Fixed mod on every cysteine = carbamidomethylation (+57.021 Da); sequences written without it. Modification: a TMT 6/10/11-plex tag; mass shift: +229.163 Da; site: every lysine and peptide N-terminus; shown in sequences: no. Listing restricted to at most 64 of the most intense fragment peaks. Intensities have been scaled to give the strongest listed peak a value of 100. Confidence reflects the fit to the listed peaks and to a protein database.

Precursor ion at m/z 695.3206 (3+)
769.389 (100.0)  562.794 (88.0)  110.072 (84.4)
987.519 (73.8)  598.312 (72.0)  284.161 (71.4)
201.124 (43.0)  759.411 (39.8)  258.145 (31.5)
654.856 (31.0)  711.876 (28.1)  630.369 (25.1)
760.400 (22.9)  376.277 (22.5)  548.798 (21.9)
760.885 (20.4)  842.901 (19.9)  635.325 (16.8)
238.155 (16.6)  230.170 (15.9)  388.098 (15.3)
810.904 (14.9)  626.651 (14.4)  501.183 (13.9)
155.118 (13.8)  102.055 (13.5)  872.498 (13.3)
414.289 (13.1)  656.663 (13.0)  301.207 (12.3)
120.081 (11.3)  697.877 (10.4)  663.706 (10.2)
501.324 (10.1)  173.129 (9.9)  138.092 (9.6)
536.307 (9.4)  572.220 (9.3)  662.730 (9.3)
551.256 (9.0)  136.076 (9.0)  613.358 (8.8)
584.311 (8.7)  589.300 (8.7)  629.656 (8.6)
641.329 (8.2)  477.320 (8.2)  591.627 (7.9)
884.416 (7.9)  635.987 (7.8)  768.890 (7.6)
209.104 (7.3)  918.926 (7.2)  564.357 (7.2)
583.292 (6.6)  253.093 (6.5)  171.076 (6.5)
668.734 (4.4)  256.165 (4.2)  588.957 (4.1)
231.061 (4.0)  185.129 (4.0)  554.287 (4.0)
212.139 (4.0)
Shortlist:
#1 AISEELDHALNDM(+15.99)TS(+79.97)I	85%
#2 AISEELDHALNDM(+15.99)T(+79.97)SI	10%
Mods: oxidation on M13 and phosphorylation on S15 | Molecular formula: C81[13C]4H140N20[15N]O35PS | Calculated mass: 2082.9384 Da | Error: +0.8 ppm | Bond coverage: 13 of 15 | Organism: Mus musculus | Neutral mass: 2082.940 Da
Assignments (best match): 102.055: immonium E, 110.072: immonium H, 185.129: AL internal, 201.124: y2-H3PO4, 209.104: HA internal, 230.170: intact tag, 253.093: DH internal, 301.207: b1, 414.289: b2, 501.324: b3, 562.794: b8(2+), 589.300: b9-H2O(2+), 598.312: b9(2+), 630.369: b4, 654.856: b10(2+), 711.876: b11(2+), 759.411: b5, 760.885: b12-NH3(2+), 769.389: b12(2+), 842.901: b13(2+), 872.498: b6, 884.416: b14-H2O(2+), 987.519: b7

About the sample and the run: Organism(s): Mus musculus. Proteolysis: trypsin. Instrument used: Q Exactive Plus. Fragmentation used: HCD.